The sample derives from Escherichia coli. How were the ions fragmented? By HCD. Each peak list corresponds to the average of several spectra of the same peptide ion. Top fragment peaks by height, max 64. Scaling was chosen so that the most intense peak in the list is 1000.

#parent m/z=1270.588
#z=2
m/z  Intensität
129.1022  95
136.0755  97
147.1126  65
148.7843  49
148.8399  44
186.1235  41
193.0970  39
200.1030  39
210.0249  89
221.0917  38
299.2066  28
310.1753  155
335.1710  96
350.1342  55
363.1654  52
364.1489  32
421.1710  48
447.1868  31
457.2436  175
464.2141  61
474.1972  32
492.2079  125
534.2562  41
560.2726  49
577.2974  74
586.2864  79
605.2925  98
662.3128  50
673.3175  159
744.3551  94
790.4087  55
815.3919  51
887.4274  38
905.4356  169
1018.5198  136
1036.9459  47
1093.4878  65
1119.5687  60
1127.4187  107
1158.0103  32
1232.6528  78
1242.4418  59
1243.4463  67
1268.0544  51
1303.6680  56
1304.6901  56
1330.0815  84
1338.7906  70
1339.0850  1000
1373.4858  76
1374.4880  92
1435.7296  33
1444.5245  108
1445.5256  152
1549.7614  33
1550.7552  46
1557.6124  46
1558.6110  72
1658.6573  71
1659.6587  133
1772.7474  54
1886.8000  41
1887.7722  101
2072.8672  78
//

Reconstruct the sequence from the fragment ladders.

The precursor m/z of 1270.588 at charge 2+ translates to a neutral mass of 2539.161 Da.

y-ion series, C-terminus onward, starting at 19.018 (water plus a proton):
y1 147.1126: +128.0948 = K
y2 310.1753: +163.0627 = Y
y3 457.2436: +147.0683 = F
y4 586.2864: +129.0428 = E
y5 673.3175: +87.0311 = S
y6 744.3551: +71.0376 = A
y7 815.3919: +71.0368 = A
Last y -> MH+ (whole peptide): 1724.78 = a gap, left open

Reading the b ions from the N-terminus, with a proton (1.007) as the start:
b? 200.1030: +199.0957 = tentatively A + Q, order unknown
b? 363.1654: +163.0624 = Y
b? 492.2079: +129.0425 = E
b? 605.2925: +113.0846 = L/I
b? 662.3128: +57.0203 = G
b? 790.4087: +128.0959 = K
b? 905.4356: +115.0269 = D
b? 1018.5198: +113.0842 = L/I
b? 1119.5687: +101.0489 = T
b? 1232.6528: +113.0841 = L/I

From b 1232.6528, y 815.3919 and the neutral mass: 493.13 = a gap, left open

Putting the steps together: [gap 199.0957]YELGKDLTL[gap 493.13]AASEFYK. This is not a full sequence. L is written for L/I.

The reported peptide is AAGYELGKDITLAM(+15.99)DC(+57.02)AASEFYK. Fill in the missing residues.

199.0957 = AAG (calculated 199.096)
493.13 = AM(+15.99)DC(+57.02) (calculated 493.130)
Total: 2539.161 Da calculated, 2539.161 Da from the precursor.

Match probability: 99%
Interpreted peaks: {"129.10": "y1-H2O", "136.08": "immonium Y", "147.11": "y1", "200.10": "b3", "299.21": "int LGK", "310.18": "y2", "335.17": "a4", "350.13": "int GYE", "363.17": "b4", "364.15": "int SEF", "421.17": "int AGYE", "447.19": "int LAM(+15.99)D", "457.24": "y3", "464.21": "a5", "474.20": "b5-H2O", "492.21": "b5", "577.30": "a6", "586.29": "y4", "605.29": "b6", "662.31": "b7", "673.32": "y5", "744.36": "y6", "790.41": "b8", "815.39": "y7", "887.43": "b9-H2O", "905.44": "b9", "1018.52": "b10", "1119.57": "b11", "1232.65": "b12"}